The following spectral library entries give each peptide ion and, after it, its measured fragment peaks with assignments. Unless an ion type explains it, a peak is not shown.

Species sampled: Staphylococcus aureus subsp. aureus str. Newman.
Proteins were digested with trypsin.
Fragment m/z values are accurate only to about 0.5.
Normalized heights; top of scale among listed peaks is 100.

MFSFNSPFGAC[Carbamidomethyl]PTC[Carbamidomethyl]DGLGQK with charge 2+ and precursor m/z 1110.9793
502.3 : 12 "y5" / 617.4 : 6 "y6" / 627.3 : 12 "b5" / 696.4 : 10 "b6-H2O" / 697.3 : 13 "b6-NH3" / 714.3 : 6 "b6"
754.7 : 24 "y14++" / 777.5 : 17 "y7" / 811.4 : 7 "b7" / 958.5 : 14 "b8" / 975.5 : 100 "y9" / 976.5 : 79 "y9 isotope"
1069.5 : 34 "b10-NH3" / 1070.5 : 22 "b10-NH3 isotope" / 1135.5 : 70 "y10" / 1229.5 : 32 "b11-NH3" / 1230.6 : 23 "b11-NH3 isotope" / 1246.5 : 26 "b11"
1263.8 : 55 "y12" / 1264.6 : 53 "y12 isotope" / 1410.8 : 10 "y13" / 1507.8 : 63 "y14" / 1594.7 : 16 "y15"
Match probability: 99%

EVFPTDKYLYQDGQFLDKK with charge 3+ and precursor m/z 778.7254
275.2 : 11 "y2" / 418.4 : 11 "y7++" / 475.9 : 3 "y8++" / 650.5 : 6 "y5" / 654.0 : 63 "y16+++" / 671.5 : 6 "b6-H2O"
696.9 : 16 "y17-H2O+++" / 703.0 : 95 "y17+++" / 736.2 : 15 "y18+++" / 761.5 : 18 "y6-NH3" / 823.5 : 6 "y13++" / 835.6 : 12 "y7"
843.3 : 6 "b14++" / 881.3 : 9 "y14++" / 916.4 : 7 "b15++" / 931.6 : 12 "y15++" / 950.8 : 6 "y8" / 971.4 : 20 "y16-H2O++"
980.3 : 100 "y16++" / 1030.7 : 9 "b17++" / 1053.9 : 53 "y17++" / 1075.7 : 8 "b9-H2O" / 1076.7 : 6 "b9-H2O isotope" / 1078.7 : 7 "y9"
1093.7 : 6 "b9" / 1238.8 : 3 "b10-H2O" / 1241.7 : 4 "y10" / 1256.7 : 3 "b10" / 1684.9 : 4 "b14"
Match probability: 99%